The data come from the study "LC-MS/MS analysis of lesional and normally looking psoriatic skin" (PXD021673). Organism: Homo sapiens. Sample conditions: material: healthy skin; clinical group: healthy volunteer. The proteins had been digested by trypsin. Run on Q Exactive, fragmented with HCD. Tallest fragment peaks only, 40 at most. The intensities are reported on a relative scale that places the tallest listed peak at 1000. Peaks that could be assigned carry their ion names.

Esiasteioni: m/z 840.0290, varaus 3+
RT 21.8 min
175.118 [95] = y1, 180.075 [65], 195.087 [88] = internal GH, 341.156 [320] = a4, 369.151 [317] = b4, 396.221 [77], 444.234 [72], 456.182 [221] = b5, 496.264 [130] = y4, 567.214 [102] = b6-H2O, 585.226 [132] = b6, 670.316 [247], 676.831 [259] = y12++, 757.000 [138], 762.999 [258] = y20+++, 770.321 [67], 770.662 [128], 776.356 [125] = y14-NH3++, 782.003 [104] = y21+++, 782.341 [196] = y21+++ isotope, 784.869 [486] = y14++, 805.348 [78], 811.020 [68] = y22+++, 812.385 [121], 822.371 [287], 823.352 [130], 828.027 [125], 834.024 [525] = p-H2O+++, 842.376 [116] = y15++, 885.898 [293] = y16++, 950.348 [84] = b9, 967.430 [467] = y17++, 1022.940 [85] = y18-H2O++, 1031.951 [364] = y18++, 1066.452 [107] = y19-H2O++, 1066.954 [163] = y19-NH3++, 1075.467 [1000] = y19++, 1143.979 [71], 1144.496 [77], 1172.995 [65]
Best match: SSGHSEYSDSEGHSGFSQRPHSR (prob. 90%)
Mods: none
Calculated monoisotopic mass: 2517.0654 Da
Error: -0.1 ppm
Protein match: Filaggrin-2 (FLG2, Q5D862)
Residues: 1800-1822
Organism: Homo sapiens
Measured neutral mass: 2517.065 Da
Residues whose order the peaks leave open: S10-E11, G12-R19, P20-S22